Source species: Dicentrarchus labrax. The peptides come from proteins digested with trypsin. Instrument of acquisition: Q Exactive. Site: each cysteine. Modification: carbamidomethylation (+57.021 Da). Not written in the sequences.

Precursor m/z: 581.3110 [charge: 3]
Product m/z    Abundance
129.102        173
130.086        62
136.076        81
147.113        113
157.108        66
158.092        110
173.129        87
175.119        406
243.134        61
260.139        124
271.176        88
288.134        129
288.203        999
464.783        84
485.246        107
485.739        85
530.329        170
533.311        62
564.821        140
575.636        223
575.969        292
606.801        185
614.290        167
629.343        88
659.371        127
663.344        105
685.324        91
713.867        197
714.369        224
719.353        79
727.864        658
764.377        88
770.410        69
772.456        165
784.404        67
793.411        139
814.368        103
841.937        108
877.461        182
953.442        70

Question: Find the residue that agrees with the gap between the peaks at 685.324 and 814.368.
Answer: The gap comes to 129.044. The residue that fits is glutamate (E), residue mass 129.043.

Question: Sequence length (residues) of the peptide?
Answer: It contains 14 residues.

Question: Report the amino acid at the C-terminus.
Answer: Arginine [R].

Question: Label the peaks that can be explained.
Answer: 175.119 y1 +R, 288.203 y2 +L, 530.329 y4 +LE, 659.371 y5 +E, 772.456 y6 +L, 464.783 y7++ +R, 564.821 y9++ +AE, 629.343 y10++ +E, 793.411 y13++ +AQE, 485.246 b4, 614.290 b5 +E, 685.324 b6 +A, 814.368 b7 +E, 485.739 b8++ +R, 606.801 b10++ +LE, 663.344 b11++ +L, 727.864 b12++ +E, 784.404 b13++ +L, 157.108 y1-H2O, 158.092 y1-NH3, 271.176 y2-NH3, 953.442 b8-NH3, 719.353 b12-NH3++, 575.636 p-NH3+++, 243.134 internal LE, 575.969 p-NH3+++ isotope

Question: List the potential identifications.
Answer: {"RAQEEAERLELELR": "very strong"}

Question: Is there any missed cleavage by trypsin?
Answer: It contains 2, located after R1 and R8.

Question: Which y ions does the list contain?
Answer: y1, y2, y4, y5, y6, y7, y9, y10 and y13.